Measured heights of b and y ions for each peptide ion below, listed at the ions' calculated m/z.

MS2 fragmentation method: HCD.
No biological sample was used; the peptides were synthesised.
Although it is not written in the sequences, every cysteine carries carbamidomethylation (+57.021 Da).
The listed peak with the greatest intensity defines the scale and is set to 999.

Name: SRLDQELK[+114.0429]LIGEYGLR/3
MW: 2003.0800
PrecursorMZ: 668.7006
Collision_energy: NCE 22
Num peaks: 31
175.12 40 y1
244.14 20 b2
288.20 20 y2
345.22 50 y3
357.22 20 b3
365.18 20 b6(2+)
404.22 40 y7(2+)
460.76 30 y8(2+)
472.25 60 b4
508.29 100 y4
542.79 360 b8(2+)
581.83 110 y9(2+)
599.33 539 b9(2+)
600.31 90 b5
637.33 90 y5
638.37 60 y10(2+)
655.88 759 b10(2+)
684.39 90 b11(2+)
694.35 999 y6
729.35 140 b6
748.91 90 b12(2+)
766.93 30 y12(2+)
807.44 490 y7
830.44 60 b13(2+)
842.44 400 b7
858.95 30 b14(2+)
880.98 20 y14(2+)
915.49 50 b15(2+)
920.52 340 y8
1084.57 50 b8
1162.66 20 y9

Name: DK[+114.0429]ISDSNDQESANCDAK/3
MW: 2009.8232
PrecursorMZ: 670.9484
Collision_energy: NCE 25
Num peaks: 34
147.11 50 y1
218.15 80 y2
333.18 60 y3
339.65 10 y6(2+)
358.17 310 b2
383.16 70 y7(2+)
437.70 20 b7(2+)
447.68 10 y8(2+)
471.26 440 b3
493.21 130 y4
495.21 160 b8(2+)
511.71 50 y9(2+)
558.29 100 b4
559.24 80 b9(2+)
569.23 20 y10(2+)
607.25 350 y5
623.76 130 b10(2+)
626.25 20 y11(2+)
667.28 30 b11(2+)
669.76 20 y12(2+)
673.32 100 b5
678.29 350 y6
727.28 10 y13(2+)
760.35 100 b6
765.32 999 y7
770.79 50 y14(2+)
827.34 70 y15(2+)
874.39 120 b7
894.36 559 y8
989.42 160 b8
1022.42 80 y9
1117.48 90 b9
1137.45 40 y10
1246.52 20 b10

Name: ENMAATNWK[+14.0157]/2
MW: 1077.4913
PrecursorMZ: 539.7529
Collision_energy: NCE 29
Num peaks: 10
161.13 50 y1
244.09 320 b2
347.21 110 y2
375.13 70 b3
461.25 110 y3
562.30 470 y4
633.34 999 y5
704.37 929 y6
835.41 430 y7
949.46 20 y8

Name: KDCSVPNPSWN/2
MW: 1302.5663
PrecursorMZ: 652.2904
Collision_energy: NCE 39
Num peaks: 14
133.06 555 y1
244.13 345 b2
319.14 530 y2
404.16 173 b3
406.17 62 y3
449.71 12 b8(2+)
491.19 86 b4
503.22 481 y4
590.26 999 b5
617.27 25 y5
687.31 49 b6
714.32 99 y6
801.36 567 b7
985.44 74 b9

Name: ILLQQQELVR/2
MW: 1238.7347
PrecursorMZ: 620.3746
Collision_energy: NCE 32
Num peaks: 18
175.12 240 y1
227.18 999 b2
274.19 130 y2
340.26 100 b3
386.72 20 y6(2+)
387.27 130 y3
450.75 110 y7(2+)
468.32 40 b4
507.29 170 y8(2+)
516.31 160 y4
563.83 60 y9(2+)
596.38 20 b5
644.37 360 y5
772.43 829 y6
853.48 20 b7
900.49 809 y7
1013.57 939 y8
1126.66 110 y9

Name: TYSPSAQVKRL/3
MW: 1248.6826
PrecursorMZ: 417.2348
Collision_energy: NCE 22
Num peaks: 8
265.12 130 b2
352.15 20 b3
401.25 30 y7(2+)
449.78 230 y8(2+)
493.29 999 y9(2+)
574.82 90 y10(2+)
643.42 10 y5
801.49 20 y7

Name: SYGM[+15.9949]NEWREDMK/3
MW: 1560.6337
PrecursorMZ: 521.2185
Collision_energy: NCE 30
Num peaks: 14
147.11 220 y1
251.10 110 b2
278.15 529 y2
308.12 40 b3
393.18 30 y3
432.71 30 y6(2+)
554.25 80 y8(2+)
627.77 70 y9(2+)
656.28 999 y10(2+)
678.32 30 y5
737.81 100 y11(2+)
864.40 60 y6
993.45 10 y7
1107.49 50 y8

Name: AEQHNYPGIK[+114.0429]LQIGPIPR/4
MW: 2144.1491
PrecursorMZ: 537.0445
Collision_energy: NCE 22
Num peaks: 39
175.12 10 y1
201.09 50 b2
241.66 230 y4(2+)
270.17 260 y5(2+)
272.17 150 y2
326.71 60 y6(2+)
372.16 140 b6(2+)
385.26 60 y3
390.74 10 y7(2+)
420.69 80 b7(2+)
447.28 20 y8(2+)
449.20 50 b8(2+)
455.90 40 b11(3+)
466.20 10 b4
468.29 60 y12(3+)
482.31 999 y4
498.59 200 b12(3+)
505.74 80 b9(2+)
536.28 120 b13(3+)
539.33 859 y5
555.29 150 b14(3+)
568.35 120 y9(2+)
580.25 70 b5
624.89 40 y10(2+)
626.81 50 b10(2+)
649.03 50 y16(3+)
652.41 240 y6
653.40 200 y11(2+)
683.35 100 b11(2+)
692.04 20 y17(3+)
701.93 410 y12(2+)
743.31 410 b6
747.38 539 b12(2+)
780.47 30 y7
803.92 100 b13(2+)
832.43 90 b14(2+)
893.56 20 y8
897.38 70 b8
1010.47 140 b9